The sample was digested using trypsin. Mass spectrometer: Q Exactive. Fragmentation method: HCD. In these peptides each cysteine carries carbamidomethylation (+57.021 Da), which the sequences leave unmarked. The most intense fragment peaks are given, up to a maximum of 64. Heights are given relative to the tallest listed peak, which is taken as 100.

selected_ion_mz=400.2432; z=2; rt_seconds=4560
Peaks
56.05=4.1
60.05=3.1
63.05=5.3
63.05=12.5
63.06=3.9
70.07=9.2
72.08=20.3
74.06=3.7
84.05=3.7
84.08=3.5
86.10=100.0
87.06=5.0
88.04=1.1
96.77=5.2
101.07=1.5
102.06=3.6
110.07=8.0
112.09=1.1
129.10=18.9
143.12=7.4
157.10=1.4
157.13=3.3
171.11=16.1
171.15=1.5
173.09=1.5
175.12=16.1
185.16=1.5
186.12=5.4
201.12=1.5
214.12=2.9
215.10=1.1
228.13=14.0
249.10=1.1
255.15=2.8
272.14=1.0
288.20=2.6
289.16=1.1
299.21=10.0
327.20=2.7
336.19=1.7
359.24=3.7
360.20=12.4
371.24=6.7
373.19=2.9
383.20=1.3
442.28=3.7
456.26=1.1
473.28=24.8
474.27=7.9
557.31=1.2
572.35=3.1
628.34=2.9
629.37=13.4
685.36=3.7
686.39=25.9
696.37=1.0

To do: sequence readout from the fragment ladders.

Taking the precursor at m/z 400.2432 with its charge of 2+, we get a neutral mass of 798.472 Da.

We read the y series from the C-terminus, starting from water plus a proton (19.018):
y1 175.12: +156.10 = R
y2 289.16: +114.04 = N
y3 360.20: +71.04 = A
y4 473.28: +113.08 = L/I
y5 572.35: +99.07 = V
y6 629.37: +57.02 = G
y7 686.39: +57.02 = G
MH+ - last y ion: 113.09 = L/I

We read the b series from the N-terminus, starting from a proton (1.007):
b2 171.11: +170.10 = a gap consistent with A + V, or G + L/I
b3 228.13: +57.02 = G
b4 327.20: +99.07 = V

The matched peptide reads LGGVIANR and has a calculated mass of 798.471 Da. The ladders do not distinguish L from I.

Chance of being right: 99%
Fragment matches: 72.08: imm(V); 86.10: imm(L/I); 87.06: imm(N); 112.09: imm(R-17); 129.10: internal GV-28; 143.12: a2; 157.10: internal GV; 171.11: b2; 175.12: y1; 214.12: internal GGV; 228.13: b3; 272.14: y2-17; 289.16: y2; 299.21: a4; 327.20: b4; 360.20: y3; 456.26: y4-17; 473.28: y4; 572.35: y5; 629.37: y6; 686.39: y7